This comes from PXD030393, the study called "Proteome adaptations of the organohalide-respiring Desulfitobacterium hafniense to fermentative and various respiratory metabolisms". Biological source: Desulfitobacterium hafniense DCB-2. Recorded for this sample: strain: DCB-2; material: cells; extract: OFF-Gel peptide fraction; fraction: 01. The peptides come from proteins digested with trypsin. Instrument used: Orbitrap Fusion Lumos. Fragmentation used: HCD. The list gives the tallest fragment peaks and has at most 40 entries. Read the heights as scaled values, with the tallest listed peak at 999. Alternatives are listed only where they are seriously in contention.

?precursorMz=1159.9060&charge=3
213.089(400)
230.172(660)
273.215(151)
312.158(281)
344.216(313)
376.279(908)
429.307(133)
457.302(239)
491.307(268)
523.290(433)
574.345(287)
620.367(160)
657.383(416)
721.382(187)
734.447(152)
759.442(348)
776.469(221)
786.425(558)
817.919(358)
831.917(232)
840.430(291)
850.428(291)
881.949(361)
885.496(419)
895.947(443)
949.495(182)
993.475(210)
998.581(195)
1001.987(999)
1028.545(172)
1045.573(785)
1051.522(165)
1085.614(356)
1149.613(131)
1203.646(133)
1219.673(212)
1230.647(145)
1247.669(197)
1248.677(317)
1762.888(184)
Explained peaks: 213.089 = PD internal, 230.172 = whole tag, 312.158 = PDV internal, 344.216 = b1, 376.279 = y1, 429.307 = a2, 457.302 = b2, 491.307 = y2, 523.290 = b7^2, 574.345 = y3-CH4SO, 620.367 = b3, 721.382 = y4-CH4SO, 759.442 = b4-NH3, 776.469 = b4, 831.917 = b13^2, 850.428 = y5-CH4SO, 895.947 = b14^2, 949.495 = y6-CH4SO, 993.475 = b16-NH3^2, 1001.987 = b16^2, 1028.545 = b7-NH3, 1045.573 = b7, 1051.522 = b17^2, 1149.613 = y8-CH4SO, 1219.673 = a9, 1230.647 = b9-NH3, 1247.669 = b9
Candidate peptides:
- [+229.1629]-NIYRPGDTTPTGC[+57.0215]QPDVYSLVEM[+15.9949]M[+15.9949]DK[+229.1629] (0.90)
Calculated monoisotopic mass: 3476.6668 Da
Mass error: +8.4 ppm
Intensity explained: 70%
Bond coverage: 12 of 25
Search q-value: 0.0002
Source protein: Aldehyde oxidase and xanthine dehydrogenase molybdopterin binding (Dhaf_3146, B8G1B6)
Neutral mass: 3476.696 Da
Residues whose order the peaks leave open: P5-D7, P10-C13, P15-D16, Y18-M24